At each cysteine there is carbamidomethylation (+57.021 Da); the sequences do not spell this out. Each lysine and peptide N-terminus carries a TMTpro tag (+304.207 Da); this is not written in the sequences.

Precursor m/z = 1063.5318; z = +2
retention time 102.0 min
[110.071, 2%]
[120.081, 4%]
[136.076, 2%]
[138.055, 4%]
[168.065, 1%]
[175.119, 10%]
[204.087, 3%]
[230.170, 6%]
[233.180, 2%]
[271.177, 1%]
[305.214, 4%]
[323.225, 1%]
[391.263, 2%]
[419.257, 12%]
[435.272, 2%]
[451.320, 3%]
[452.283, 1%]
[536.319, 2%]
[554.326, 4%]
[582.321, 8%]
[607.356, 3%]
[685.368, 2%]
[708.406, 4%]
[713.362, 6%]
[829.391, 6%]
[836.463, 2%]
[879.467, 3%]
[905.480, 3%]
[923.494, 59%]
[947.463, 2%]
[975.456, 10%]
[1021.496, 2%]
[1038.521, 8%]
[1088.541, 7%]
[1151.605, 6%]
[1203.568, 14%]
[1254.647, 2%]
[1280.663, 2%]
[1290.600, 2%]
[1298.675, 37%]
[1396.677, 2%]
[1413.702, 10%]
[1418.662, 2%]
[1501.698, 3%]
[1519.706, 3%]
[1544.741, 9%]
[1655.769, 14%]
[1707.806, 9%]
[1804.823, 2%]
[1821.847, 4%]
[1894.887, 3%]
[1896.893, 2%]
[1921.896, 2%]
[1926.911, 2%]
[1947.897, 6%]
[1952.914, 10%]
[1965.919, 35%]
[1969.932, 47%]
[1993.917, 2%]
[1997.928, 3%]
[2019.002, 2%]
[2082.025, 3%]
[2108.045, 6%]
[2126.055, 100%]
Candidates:
#1 NYMDFLDSQTATFIR - 0.99
Error: +0.7 ppm; Intensity explained: 68%; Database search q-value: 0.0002; Protein match: Elongator complex protein 1 (Elp1, Q8VHU4); Observed mass: 2125.049 Da; Residues whose order the peaks leave open: F13-I14
Fragment matches:
y1 +R 175.119
y3 +FI 435.272
y4 +T 536.319
y5 +A 607.356
y6 +T 708.406
y7 +Q 836.463
y8 +S 923.494
y9 +D 1038.521
y10 +L 1151.605
y11 +F 1298.675
y12 +D 1413.702
y13 +M 1544.741
y14 +Y 1707.806
b1 +N 419.257
b2 +Y 582.321
b3 +M 713.362
b5 +DF 975.456
b6 +L 1088.541
b7 +D 1203.568
b8 +S 1290.600
b9 +Q 1418.662
b10 +T 1519.706
y2-NH3 271.177
y8-H2O 905.480
y9-NH3 1021.496
y11-H2O 1280.663
y12-NH3 1396.677
b10-H2O 1501.698
b13-NH3 1821.847
a1 391.263
a2 554.326
a3 685.368
a5 947.463
p 2126.055
imm(F) 120.081
imm(Y) 136.076
cleaved tag 305.214

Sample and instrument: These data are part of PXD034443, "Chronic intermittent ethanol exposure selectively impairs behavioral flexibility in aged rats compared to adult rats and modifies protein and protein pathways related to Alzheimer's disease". Source species: Rattus norvegicus. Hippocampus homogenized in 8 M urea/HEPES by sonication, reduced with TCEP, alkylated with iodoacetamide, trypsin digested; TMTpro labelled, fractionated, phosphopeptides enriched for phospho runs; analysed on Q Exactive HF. Sample details: material: hippocampus; time: young adult (8 weeks old at start); tmt mix: ethanol gavage and water gavage rats; fraction: 6. Protease for the digest: trypsin. These spectra were measured on Q Exactive HF.